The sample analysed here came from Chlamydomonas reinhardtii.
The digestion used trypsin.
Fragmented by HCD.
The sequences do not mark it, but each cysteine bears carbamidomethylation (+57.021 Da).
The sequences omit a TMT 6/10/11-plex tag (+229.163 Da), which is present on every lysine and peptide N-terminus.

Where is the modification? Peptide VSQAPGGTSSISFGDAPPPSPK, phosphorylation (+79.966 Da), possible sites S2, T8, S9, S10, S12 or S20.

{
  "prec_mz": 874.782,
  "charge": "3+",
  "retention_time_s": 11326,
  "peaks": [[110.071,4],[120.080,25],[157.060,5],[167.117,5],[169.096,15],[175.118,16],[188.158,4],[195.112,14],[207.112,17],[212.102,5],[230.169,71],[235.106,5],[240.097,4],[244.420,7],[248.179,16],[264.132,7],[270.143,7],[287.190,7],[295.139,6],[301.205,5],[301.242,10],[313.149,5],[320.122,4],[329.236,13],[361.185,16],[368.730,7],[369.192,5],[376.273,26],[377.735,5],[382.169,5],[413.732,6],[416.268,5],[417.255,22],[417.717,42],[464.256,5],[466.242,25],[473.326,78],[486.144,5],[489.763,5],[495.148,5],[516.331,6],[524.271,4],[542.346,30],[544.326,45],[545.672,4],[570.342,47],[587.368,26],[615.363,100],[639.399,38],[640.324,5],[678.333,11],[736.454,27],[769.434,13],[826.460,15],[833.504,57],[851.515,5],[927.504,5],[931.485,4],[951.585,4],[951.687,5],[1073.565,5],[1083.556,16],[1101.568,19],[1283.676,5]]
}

The ion evidence from y4++ at 369.192, y5++ at 417.717 and y6++ at 466.242 matches a modified S20 and not a modification on S12. Ion(s) y5++ at 417.717, y6++ at 466.242 and b10+ at 1101.568: match for S20, no match for S10. The assignment to S20 agrees with y5++ at 417.717, y6++ at 466.242 and b10+ at 1101.568, while the assignment to S9 does not. VSQAPGGTSSISFGDAPPPS[+79.9663]PK, with S20 as the site.

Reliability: 0.99
Marked peaks: y1+ at 376.273, y2+ at 473.326, y3+ at 640.324, y4++ at 369.192, y5++ at 417.717, y6+ at 931.485, y6++ at 466.242, b1+ at 329.236, b2+ at 416.268, b3+ at 544.326, b4+ at 615.363, b6+ at 769.434, b7+ at 826.460, b8+ at 927.504, b10+ at 1101.568, y3-H3PO4+ at 542.346, y4-H3PO4+ at 639.399, y5-H3PO4+ at 736.454, y5-H3PO4++ at 368.730, y6-H3PO4+ at 833.504, y6-H3PO4++ at 417.255, b10-H2O+ at 1083.556, b12-H2O+ at 1283.676, a1+ at 301.242, a3+ at 516.331, a4+ at 587.368, int(PP-CO) at 167.117, int(AP) at 169.096, int(PP) at 195.112, int(SF-CO) at 207.112, int(PGG) at 212.102, int(SF) at 235.106, int(PGGT) at 313.149, int(FGD) at 320.122, immonium F at 120.080, cleaved tag at 230.169